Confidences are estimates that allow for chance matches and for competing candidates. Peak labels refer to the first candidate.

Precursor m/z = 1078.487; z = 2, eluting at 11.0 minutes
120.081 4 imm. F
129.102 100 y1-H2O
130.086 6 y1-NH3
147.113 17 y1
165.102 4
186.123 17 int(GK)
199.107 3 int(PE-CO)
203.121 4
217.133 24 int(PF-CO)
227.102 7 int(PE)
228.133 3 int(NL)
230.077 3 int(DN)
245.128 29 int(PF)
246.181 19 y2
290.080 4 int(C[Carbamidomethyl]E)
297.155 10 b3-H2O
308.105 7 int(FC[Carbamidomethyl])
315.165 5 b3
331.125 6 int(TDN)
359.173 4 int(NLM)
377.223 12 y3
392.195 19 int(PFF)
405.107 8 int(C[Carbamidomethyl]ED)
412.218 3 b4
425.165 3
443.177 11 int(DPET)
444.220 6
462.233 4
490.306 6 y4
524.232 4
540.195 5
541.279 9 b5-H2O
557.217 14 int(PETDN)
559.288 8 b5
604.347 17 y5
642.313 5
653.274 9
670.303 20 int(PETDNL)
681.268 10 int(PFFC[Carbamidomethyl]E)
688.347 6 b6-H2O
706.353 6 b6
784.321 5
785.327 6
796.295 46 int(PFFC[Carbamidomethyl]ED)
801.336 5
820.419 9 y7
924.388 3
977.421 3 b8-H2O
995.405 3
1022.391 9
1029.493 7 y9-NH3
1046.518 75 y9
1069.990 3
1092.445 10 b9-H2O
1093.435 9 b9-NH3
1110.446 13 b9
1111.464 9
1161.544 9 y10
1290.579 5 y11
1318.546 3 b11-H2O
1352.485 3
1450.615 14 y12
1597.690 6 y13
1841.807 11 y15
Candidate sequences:
- EGKPFFC[Carbamidomethyl]EDPETDNLMVK (prob. 99%)
Chemical formula: C94H142N22O32S2
Monoisotopic mass: 2154.9602 Da
Bonds covered: 13 of 17
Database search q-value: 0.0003
Precursor neutral mass: 2154.959 Da
Residues the ladder does not order: E1-K3, P10-E11, T12-D13

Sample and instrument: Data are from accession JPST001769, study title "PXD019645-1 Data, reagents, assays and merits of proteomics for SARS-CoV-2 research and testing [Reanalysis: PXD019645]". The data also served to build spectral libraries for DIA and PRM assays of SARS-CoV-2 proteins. Digest: trypsin. Instrument of acquisition: Orbitrap Fusion Lumos.